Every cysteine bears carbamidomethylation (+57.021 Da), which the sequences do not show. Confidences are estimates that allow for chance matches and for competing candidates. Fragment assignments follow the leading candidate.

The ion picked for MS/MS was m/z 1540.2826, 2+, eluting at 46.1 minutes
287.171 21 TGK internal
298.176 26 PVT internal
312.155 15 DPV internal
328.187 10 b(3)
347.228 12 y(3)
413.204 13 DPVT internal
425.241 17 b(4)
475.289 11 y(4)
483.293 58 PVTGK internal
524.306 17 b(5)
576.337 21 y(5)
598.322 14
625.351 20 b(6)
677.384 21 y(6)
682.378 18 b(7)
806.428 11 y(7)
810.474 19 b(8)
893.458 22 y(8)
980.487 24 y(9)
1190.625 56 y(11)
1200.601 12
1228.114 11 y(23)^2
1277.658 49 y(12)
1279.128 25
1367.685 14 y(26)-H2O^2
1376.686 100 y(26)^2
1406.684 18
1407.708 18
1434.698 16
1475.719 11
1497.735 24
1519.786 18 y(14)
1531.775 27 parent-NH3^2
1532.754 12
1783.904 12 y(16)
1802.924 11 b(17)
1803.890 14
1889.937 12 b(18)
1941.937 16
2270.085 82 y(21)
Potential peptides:
1) VIDPVTGKPCAGTTYLESPLSSETTQLSK - 99%
Modified residues: only the fixed ones | Elemental formula: C133H219N33O48S | Monoisotopic mass: 3078.5431 Da | Precursor error: +2.5 ppm | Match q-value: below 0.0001 | Species: Homo sapiens

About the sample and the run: organism=Homo sapiens. Experimental condition: strain: HEK293T; material: cells; treatment: paclitaxel (mitotic arrest); time: mitosis; medium: DMEM with 10% fetal bovine serum; extract: anti-FLAG immunoprecipitation, in-gel digest. The enzyme used for digestion was trypsin. Fragmentation by HCD; spectra measured on Q Exactive HF.